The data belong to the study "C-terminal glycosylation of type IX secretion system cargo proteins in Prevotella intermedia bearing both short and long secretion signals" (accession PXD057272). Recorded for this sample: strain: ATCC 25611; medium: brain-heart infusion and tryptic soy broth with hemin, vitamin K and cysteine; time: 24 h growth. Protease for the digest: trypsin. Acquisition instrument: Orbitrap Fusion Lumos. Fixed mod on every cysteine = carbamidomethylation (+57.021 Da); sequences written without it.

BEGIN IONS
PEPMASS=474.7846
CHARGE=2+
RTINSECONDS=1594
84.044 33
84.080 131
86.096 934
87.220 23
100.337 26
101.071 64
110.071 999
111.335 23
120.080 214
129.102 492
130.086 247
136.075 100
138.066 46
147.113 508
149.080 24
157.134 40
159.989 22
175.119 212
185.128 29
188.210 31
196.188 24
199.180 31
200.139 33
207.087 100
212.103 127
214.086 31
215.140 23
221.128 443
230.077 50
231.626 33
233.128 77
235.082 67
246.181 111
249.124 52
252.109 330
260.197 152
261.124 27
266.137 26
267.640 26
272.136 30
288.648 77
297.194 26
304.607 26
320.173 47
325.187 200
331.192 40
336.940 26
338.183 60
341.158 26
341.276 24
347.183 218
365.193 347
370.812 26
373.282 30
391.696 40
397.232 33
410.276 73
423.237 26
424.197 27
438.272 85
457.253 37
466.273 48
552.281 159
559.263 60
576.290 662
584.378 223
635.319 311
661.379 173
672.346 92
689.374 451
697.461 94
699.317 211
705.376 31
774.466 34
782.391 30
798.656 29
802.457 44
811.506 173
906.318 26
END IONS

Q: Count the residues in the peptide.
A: Number of residues: 8.

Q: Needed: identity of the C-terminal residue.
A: K (lysine).

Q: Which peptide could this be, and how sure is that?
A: HNLPNIIK
Conf.: confident

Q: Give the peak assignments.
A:
mz,ion
147.113,y1
260.197,y2
373.282,y3
584.378,y5
697.461,y6
811.506,y7
252.109,b2
365.193,b3
231.626,b4++
576.290,b5
288.648,b5++
689.374,b6
802.457,b7
129.102,y1-H2O
130.086,y1-NH3
235.082,b2-NH3
347.183,b3-H2O
559.263,b5-NH3
672.346,b6-NH3
661.379,a6
774.466,a7
466.273,parent-NH3++
212.103,internal-PN
325.187,internal-NLP
438.272,internal-LPNI
84.080,imm K-NH3
86.096,imm L/I
110.071,imm H

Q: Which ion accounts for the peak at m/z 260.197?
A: For m/z 260.197, the assignment is y2: the last 2 residues (IK), charge 1+.

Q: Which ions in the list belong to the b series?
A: b2, b3, b4, b5, b6 and b7.